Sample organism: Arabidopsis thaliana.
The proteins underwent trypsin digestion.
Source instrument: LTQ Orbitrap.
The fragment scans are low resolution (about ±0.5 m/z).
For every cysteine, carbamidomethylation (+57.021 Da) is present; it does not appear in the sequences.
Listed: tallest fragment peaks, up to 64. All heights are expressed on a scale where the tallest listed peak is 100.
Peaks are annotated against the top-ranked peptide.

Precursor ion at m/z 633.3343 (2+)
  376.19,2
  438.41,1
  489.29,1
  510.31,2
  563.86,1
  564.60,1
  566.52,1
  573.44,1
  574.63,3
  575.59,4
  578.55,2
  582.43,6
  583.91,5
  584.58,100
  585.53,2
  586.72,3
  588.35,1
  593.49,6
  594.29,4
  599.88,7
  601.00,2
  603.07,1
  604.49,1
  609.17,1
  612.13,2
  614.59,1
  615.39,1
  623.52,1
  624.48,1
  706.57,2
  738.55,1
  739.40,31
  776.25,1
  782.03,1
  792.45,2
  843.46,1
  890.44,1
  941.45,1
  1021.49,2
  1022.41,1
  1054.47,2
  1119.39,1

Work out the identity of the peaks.
p-H3PO4++ (584.58); b10-H3PO4 (1021.49); b10-H3PO4 M+1 (1022.41)

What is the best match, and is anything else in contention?
RVS(+79.97)IQLLGGDK (0.99)

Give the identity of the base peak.
The peak at m/z 584.58 belongs to p-H3PO4++, i.e. the whole peptide after loss of phosphoric acid.

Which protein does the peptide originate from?
Tubulin-folding cofactor E (TFCE, Q8GRL7), residues 115 to 125; number of other genes with the same peptide: 1.